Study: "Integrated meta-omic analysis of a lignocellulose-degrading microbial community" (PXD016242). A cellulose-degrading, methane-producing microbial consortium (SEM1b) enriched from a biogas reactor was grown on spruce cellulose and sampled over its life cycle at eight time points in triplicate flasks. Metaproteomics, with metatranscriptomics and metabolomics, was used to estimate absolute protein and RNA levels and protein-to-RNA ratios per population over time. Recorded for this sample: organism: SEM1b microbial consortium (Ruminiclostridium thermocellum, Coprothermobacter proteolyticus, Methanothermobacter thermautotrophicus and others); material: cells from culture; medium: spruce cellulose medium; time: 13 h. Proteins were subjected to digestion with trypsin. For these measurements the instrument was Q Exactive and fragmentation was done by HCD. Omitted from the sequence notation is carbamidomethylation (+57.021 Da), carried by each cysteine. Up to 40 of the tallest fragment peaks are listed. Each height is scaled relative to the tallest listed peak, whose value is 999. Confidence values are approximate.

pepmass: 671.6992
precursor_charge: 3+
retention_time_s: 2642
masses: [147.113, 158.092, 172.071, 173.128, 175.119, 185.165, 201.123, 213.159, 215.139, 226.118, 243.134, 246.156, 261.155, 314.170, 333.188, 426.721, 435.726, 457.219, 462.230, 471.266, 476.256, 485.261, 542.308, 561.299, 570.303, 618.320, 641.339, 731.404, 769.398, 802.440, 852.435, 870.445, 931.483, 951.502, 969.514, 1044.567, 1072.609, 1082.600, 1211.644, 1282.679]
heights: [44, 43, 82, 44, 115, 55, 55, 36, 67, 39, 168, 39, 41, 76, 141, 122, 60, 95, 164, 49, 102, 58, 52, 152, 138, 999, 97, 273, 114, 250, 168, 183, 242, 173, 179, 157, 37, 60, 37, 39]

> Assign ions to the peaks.
175.119 = y1; 246.156 = y2; 333.188 = y3; 462.230 = y4; 561.299 = y5; 618.320 = y6; 731.404 = y7; 802.440 = y8; 931.483 = y9; 1044.567 = y10; 457.219 = b4; 570.303 = b5; 641.339 = b6; 769.398 = b7; 870.445 = b8; 435.726 = b8++; 969.514 = b9; 485.261 = b9++; 1082.600 = b10; 1211.644 = b11; 1282.679 = b12; 158.092 = y1-NH3; 852.435 = b8-H2O; 426.721 = b8-H2O++; 951.502 = b9-H2O; 476.256 = b9-H2O++; 542.308 = a5; 173.128 = int TV-CO; 185.165 = int VI-CO; 201.123 = int TV; 213.159 = int VI; 215.139 = int IE-CO; 243.134 = int IE; 314.170 = int IEA

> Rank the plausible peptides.
GYVHIAQTVIEALGVESAR
Reliability: 0.99
Close rivals: none in contention

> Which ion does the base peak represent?
The peak at m/z 618.320 comes from y6, that is, the last 6 residues (GVESAR), charge 1+.

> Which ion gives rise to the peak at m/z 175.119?
m/z: 175.119 | Ion: y1 | Description: the last residue (R), charge 1+

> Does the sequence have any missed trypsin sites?
No missed cleavages.